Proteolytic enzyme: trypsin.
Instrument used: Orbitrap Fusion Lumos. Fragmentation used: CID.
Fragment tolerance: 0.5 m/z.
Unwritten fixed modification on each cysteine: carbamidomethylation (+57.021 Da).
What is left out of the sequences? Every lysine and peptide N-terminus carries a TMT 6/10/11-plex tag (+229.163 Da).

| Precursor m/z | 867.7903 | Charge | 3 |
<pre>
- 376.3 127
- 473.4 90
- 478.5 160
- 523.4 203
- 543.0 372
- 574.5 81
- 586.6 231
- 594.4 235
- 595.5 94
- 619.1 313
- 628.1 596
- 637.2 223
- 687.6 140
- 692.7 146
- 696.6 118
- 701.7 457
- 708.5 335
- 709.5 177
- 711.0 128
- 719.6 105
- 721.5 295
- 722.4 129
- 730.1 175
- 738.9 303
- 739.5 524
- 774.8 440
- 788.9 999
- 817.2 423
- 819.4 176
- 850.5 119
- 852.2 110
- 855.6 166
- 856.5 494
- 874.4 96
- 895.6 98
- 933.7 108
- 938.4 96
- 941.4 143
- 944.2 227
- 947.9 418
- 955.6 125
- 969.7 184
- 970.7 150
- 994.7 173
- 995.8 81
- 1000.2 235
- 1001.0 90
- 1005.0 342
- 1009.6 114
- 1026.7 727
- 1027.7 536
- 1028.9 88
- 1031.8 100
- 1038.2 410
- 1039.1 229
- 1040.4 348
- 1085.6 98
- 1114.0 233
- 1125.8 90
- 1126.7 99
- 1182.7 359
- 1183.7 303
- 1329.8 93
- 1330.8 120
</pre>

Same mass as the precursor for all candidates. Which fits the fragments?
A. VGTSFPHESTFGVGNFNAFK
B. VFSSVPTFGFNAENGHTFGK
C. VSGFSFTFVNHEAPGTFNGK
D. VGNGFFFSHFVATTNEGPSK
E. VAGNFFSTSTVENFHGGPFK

VGTSFPHESTFGVGNFNAFK, candidate A. Count the b and y ions that match: 25 for A, 4 for B, 8 for C, 3 for D and 5 for E.

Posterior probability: 99%
Assigned peaks:
788.9 b13^2
1026.7 y7
628.1 b10-H2O^2 or y15^3
1027.7 y7 M+1
817.2 b14^2
947.9 b16^2
543.0 b8^2
1182.7 y9
1040.4 b18^2
708.5 y4
1183.7 y9 M+1
738.9 b12^2
721.5 b5
594.4 y3
586.6 b9^2
637.2 b10^2
523.4 y2
969.7 y6
709.5 y4 M+1
730.1 b12-H2O^2
855.6 y5
478.5 b7^2
941.4 y15^2
722.4 b5 M+1
376.3 y1
955.6 b7
1009.6 y7-NH3
595.5 y3 M+1
1329.8 y10
1125.8 y8
574.5 b4